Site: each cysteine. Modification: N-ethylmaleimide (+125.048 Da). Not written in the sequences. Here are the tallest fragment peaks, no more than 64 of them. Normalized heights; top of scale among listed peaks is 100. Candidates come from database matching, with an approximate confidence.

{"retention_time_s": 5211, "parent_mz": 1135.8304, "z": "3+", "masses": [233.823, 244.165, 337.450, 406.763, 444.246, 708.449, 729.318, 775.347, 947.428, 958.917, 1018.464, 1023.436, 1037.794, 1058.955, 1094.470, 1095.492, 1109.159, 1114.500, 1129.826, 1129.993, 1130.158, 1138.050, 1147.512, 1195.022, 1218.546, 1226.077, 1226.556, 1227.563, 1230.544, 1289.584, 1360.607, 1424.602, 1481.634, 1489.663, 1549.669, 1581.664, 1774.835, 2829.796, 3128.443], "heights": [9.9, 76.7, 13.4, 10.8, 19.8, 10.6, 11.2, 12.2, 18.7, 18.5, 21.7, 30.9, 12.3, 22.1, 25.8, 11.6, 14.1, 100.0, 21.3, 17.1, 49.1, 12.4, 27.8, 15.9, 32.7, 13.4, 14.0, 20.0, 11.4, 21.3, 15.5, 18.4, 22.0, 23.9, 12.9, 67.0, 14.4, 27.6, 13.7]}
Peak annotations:
mz,ion
244.17,y2
444.25,y4
775.35,y7
947.43,y9
958.92,b17^2
1018.46,y10
1023.44,b18^2
1058.96,b19^2
1094.47,b20^2
1114.50,parent-CH4SO^3
1129.83,parent-H2O^3
1129.99,b21^2
1130.16,parent-NH3^3
1147.51,y11
1218.55,y12
1226.56,y23^2
1289.58,y13
1481.63,b28^2
1489.66,y15
1581.66,b30^2
Leading candidate: (pyro)-QAAAEENQEHKEHM(ox)GQVEAAAEATASEDAEPK
Confidence: 90%
Modifications: cyclisation to pyroglutamate on the N-terminus and oxidation on M14; Chemical formula: C138H213N41O58S; Calculated mass: 3404.4699 Da; Mass error: -0.2 ppm; Intensity explained: 70%; Protein: SD02803p (fmt, Q95R81); Residues: 499-530; Protein's organism: Drosophila melanogaster; Neutral mass: 3404.469 Da

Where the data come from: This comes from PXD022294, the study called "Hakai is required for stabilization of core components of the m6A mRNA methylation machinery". The specimen is from Drosophila melanogaster. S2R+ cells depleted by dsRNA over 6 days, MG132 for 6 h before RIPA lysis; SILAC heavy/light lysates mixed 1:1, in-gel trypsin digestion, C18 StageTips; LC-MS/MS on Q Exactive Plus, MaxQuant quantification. Recorded for this sample: strain: S2R+; material: cells; genotype: control knockdown (lacZ dsRNA). Proteins were cut into peptides with trypsin. The measurements used Q Exactive Plus as the mass spectrometer and HCD for fragmentation.